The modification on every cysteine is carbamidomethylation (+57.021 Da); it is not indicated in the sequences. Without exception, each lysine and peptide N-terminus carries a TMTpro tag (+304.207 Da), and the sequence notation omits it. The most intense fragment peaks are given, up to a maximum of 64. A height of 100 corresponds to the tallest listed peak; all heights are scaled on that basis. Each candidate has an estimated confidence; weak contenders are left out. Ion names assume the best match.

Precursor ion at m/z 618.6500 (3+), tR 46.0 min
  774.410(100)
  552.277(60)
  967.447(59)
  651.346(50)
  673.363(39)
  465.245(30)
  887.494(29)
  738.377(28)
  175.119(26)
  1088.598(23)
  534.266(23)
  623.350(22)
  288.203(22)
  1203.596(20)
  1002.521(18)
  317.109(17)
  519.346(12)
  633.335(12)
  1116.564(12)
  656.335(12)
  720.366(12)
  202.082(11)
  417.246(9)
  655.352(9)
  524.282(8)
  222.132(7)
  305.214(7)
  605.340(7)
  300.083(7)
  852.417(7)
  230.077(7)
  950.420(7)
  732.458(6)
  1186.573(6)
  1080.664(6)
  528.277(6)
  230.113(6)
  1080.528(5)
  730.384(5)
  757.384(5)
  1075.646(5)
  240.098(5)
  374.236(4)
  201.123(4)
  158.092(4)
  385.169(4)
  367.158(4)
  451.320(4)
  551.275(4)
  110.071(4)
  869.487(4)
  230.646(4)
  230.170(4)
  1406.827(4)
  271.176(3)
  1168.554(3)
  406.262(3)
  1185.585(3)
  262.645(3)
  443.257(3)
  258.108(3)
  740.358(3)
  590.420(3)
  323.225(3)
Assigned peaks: y1 +R at 175.12; y2 +I at 288.20; y3 +E at 417.25; y5 +QQ at 673.36; y6 +T at 774.41; y7 +L at 887.49; y8 +D at 1002.52; y9 +N at 1116.56; y10 +S at 1203.60; b1 +C at 465.25; b2 +S at 552.28; b3 +V at 651.35; b4 +S at 738.38; b5 +N at 852.42; b6 +D at 967.45; b7 +L at 1080.53; y1-NH3 at 158.09; y2-NH3 at 271.18; y4-NH3 at 528.28; y5-H2O at 655.35; y5-NH3 at 656.34; y6-NH3 at 757.38; y7-H2O at 869.49; y10-H2O at 1185.59; y10-NH3 at 1186.57; b2-H2O at 534.27; b3-H2O at 633.34; b4-H2O at 720.37; b6-NH3 at 950.42; a2 at 524.28; a3 at 623.35; SN internal at 202.08; ND internal at 230.08; TQ internal at 230.11; QE-H2O internal at 240.10; QE internal at 258.11; SND internal at 317.11; whole tag at 305.21
Candidate: CSVSNDLTQQEIR - 99%
Modifications: only the fixed ones; Elemental formula: C69[13C]7H129N21[15N]2O28S; Mass error: +0.4 ppm; Explained intensity: 83%; Cleavages seen: 11 of 12; Protein: Kinase suppressor of ras 1 (Ksr1, A0A8I6AAT0); Residues: 62-74; Measured neutral mass: 1852.928 Da; Order not fixed by the main ion series: none

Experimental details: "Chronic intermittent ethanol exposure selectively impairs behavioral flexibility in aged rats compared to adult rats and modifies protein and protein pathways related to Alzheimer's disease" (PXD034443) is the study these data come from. Sampled organism(s): Rattus norvegicus. Experimental condition: material: hippocampus; time: young adult (8 weeks old at start); tmt mix: ethanol gavage and water gavage rats; fraction: 14. Proteolysis: trypsin. Spectrometer: Q Exactive HF.